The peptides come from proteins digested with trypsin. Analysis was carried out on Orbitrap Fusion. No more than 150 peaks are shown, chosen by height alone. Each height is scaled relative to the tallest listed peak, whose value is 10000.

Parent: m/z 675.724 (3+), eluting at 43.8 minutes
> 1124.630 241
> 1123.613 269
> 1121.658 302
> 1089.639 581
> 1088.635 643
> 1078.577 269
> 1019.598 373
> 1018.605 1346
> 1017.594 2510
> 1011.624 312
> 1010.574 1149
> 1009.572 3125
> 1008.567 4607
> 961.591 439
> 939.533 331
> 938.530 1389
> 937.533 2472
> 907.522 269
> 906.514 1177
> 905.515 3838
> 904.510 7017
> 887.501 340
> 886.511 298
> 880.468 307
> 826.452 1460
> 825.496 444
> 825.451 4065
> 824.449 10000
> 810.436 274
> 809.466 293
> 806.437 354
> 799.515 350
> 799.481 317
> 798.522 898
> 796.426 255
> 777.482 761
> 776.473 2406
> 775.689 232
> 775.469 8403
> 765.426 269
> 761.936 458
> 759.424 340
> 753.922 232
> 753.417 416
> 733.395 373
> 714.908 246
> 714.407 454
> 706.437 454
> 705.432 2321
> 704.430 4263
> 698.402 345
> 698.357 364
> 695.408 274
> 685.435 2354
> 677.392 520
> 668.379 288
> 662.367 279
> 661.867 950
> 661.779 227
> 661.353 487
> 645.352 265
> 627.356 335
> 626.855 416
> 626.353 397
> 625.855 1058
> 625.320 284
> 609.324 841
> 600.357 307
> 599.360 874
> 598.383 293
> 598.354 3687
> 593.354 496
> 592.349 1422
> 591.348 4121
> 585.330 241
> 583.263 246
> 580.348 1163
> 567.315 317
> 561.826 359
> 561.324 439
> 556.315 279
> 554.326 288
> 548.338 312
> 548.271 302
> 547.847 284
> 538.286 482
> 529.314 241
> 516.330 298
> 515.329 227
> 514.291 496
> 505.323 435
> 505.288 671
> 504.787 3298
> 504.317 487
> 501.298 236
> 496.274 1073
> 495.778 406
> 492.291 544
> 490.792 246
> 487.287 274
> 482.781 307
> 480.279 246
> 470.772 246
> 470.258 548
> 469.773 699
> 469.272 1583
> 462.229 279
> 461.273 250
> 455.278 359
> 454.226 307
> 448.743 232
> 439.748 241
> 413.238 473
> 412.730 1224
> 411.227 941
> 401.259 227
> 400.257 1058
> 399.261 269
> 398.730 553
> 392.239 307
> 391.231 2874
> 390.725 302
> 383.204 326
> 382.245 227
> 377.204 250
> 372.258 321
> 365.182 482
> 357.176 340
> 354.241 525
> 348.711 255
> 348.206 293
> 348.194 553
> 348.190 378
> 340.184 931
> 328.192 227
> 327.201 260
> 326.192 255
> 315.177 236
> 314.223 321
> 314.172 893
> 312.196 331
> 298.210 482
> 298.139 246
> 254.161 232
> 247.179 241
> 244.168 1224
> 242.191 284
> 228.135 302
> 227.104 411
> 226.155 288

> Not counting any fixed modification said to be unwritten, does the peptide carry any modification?
No reportable modification.

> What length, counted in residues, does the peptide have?
Length: 19 residues.

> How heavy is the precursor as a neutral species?
2024.150 Da; that is (m/z − 1.00728) times 3.

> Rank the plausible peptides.
KLASPTPEIAIEALSIFPK, 0.99

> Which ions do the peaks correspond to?
226.155 y2-H2O+, 227.104 int PE, 242.191 b2+, 244.168 y2+, 298.210 int IAI, 314.172 int EIA, 315.177 int EIA iso1, 340.184 int PEI, 348.190 int SIF, 348.206 b7++, 348.711 b7++ iso1, 357.176 int ASPT, 372.258 a4+, 382.245 b4-H2O+, 391.231 y3+, 400.257 b4+, 401.259 b4+ iso1, 412.730 b8++, 461.273 int LSIF, 469.272 b9++, 469.773 b9++ iso1, 480.279 b5-NH3+, 487.287 y4-NH3+, 495.778 b10-H2O++, 496.274 b10-NH3++, 504.317 y4+, 504.787 b10++, 505.288 b10++ iso1, 538.286 int PTPEI, 561.324 b11++, 561.826 b11++ iso1, 580.348 b6-H2O+, 591.348 y5+, 592.349 y5+ iso1, 593.354 y5+ iso2, 598.354 b6+, 599.360 b6+ iso1, 609.324 int PTPEIA, 625.855 b12++, 626.353 b12++ iso1, 626.855 b12++ iso2, 627.356 b12++ iso3, 677.392 b7-H2O+, 695.408 b7+, 704.430 y6+, 705.432 y6+ iso1, 706.437 y6+ iso2, 714.407 y13++, 714.908 y13++ iso1, 775.469 y7+, 776.473 y7+ iso1, 777.482 y7+ iso2, 806.437 b8-H2O+, 809.466 b16-NH3++, 824.449 b8+, 825.451 b8+ iso1, 826.452 b8+ iso2, 886.511 y8-H2O+, 904.510 y8+, 905.515 y8+ iso1, 906.514 y8+ iso2, 907.522 y8+ iso3, 937.533 b9+, 938.530 b9+ iso1, 939.533 b9+ iso2, 1008.567 b10+, 1009.572 b10+ iso1, 1010.574 b10+ iso2, 1017.594 y9+, 1018.605 y9+ iso1, 1088.635 y10+, 1089.639 y10+ iso1, 1121.658 b11+